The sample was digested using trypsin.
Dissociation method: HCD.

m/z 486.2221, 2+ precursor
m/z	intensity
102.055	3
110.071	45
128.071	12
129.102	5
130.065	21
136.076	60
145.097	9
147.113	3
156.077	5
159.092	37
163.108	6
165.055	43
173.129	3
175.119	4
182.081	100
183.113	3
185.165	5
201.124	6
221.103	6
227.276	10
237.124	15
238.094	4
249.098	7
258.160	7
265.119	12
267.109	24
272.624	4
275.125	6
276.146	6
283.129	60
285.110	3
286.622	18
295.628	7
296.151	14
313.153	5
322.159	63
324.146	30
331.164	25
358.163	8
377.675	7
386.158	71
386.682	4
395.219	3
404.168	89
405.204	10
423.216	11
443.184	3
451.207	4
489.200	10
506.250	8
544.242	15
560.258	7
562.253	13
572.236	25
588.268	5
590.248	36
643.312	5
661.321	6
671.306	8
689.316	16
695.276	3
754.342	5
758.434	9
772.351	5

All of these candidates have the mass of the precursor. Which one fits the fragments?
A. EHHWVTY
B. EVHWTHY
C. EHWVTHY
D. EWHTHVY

Option A.

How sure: near certain
Identified fragments: 182.081 is y1 | 283.129 is y2 | 267.109 is b2 | 404.168 is b3 | 590.248 is b4 | 295.628 is b4(2+) | 689.316 is b5 | 265.119 is y2-H2O | 249.098 is b2-H2O | 386.158 is b3-H2O | 572.236 is b4-H2O | 286.622 is b4-H2O(2+) | 671.306 is b5-H2O | 772.351 is b6-H2O | 386.682 is b6-H2O(2+) | 102.055 is a1 | 562.253 is a4 | 661.321 is a5 | 173.129 is internal-VT-CO | 183.113 is internal-VT-H2O | 201.124 is internal-VT | 275.125 is internal-HH | 296.151 is internal-HW-CO | 324.146 is internal-HW | 423.216 is internal-HWV | 110.071 is imm H | 136.076 is imm Y | 159.092 is imm W